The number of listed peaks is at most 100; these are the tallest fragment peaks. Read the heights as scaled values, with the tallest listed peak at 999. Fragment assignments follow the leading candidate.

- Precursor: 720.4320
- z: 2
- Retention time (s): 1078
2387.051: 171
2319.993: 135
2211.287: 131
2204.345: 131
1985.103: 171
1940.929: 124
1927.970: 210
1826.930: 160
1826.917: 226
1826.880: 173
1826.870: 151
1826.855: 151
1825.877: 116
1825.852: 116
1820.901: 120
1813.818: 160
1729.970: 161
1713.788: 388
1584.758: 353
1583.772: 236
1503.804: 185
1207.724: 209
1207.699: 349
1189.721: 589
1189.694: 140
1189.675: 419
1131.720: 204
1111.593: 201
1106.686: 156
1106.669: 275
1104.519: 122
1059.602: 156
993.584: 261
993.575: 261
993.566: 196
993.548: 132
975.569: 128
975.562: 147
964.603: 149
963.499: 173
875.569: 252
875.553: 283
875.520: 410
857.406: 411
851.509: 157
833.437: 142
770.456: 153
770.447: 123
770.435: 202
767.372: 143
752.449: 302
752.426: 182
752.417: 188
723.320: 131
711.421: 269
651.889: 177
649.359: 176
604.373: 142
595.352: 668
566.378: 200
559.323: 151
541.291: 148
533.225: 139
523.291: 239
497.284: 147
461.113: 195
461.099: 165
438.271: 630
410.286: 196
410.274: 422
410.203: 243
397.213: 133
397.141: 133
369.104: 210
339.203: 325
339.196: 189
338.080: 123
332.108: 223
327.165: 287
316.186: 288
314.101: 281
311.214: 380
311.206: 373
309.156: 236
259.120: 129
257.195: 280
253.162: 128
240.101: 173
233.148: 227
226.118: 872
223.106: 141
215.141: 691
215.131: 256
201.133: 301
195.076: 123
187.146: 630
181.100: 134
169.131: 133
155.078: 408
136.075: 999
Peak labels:
y2 +LT: 233.148
b2 +GP: 155.078
b3 +A: 226.118
b4 +L: 339.203
b5 +V: 438.271
b6 +K: 566.378
b10: 993.575
b10 2+: 497.284
b11 +L: 1106.669
b12 +T: 1207.699
b12 2+: 604.373
y2-H2O: 215.141
y3-H2O: 316.186
b9-NH3: 875.520
b10-H2O: 975.562
b12-H2O: 1189.694
b12-H2O 2+: 595.352
b13-H2O 2+: 651.889
a4: 311.206
a5: 410.274
parent-H2O 2+: 711.421
int. PTQ-H2O: 309.156
int. PTQ: 327.165
int. PTQTL: 541.291
Possible identities:
1) GPALVKPTQTLTLT	99%
Mods: none
Precursor error: +6.9 ppm
Explained intensity: 33%
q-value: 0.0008

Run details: Biological source: Homo sapiens. Sample conditions: run type: fraction series; strain: IHW09061; material: HLA-homozygous B lymphoblastoid cells; medium: RPMI with 15% fetal bovine serum and sodium pyruvate; extract: HLA-DQ-bound peptides (SPVL3 antibody affinity eluate); fraction: RP-HPLC fraction 21. Digestion enzyme: none used. The instrument in this experiment was TripleTOF 5600.